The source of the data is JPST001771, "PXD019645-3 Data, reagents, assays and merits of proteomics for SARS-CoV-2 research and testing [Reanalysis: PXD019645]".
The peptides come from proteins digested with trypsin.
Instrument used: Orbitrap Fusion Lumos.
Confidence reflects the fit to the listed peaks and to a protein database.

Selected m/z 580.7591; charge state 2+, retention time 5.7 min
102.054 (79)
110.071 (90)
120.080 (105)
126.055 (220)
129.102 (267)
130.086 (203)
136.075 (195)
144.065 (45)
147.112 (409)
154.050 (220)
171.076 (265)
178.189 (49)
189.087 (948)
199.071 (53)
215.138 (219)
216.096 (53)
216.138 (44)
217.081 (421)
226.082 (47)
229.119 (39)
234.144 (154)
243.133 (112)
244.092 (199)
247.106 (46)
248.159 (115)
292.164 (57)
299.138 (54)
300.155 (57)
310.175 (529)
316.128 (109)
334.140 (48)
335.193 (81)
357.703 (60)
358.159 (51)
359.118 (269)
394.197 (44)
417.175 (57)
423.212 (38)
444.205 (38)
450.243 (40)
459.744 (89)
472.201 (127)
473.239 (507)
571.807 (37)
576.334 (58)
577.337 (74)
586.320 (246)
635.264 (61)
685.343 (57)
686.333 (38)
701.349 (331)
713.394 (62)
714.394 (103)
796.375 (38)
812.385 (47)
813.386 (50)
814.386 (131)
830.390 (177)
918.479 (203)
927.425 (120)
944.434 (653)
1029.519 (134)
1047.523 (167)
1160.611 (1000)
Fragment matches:
102.054 imm E
129.102 y1-18
130.086 y1-17
136.075 imm Y
147.112 y1
189.087 a2
199.071 b2-18
216.096 int(EN-28)
217.081 b2
226.082 int(EN-18)
229.119 int(DI)
244.092 int(EN)
292.164 y2-18
310.175 y2
358.159 int(EDI)
359.118 int(NED)
472.201 int(NEDI)
473.239 y3
586.320 y4
701.349 y5
812.385 y6-18
830.390 y6
944.434 y7
Peptide: SENEDIYYK, probability 99%
Modifications: none | Molecular formula: C51H73N11O20 | Calculated mass: 1159.5033 Da | Mass error: +0.3 ppm | Bonds covered: 7 of 8 | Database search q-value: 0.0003 | Neutral mass: 1159.504 Da | Order taken from the database: S1-E2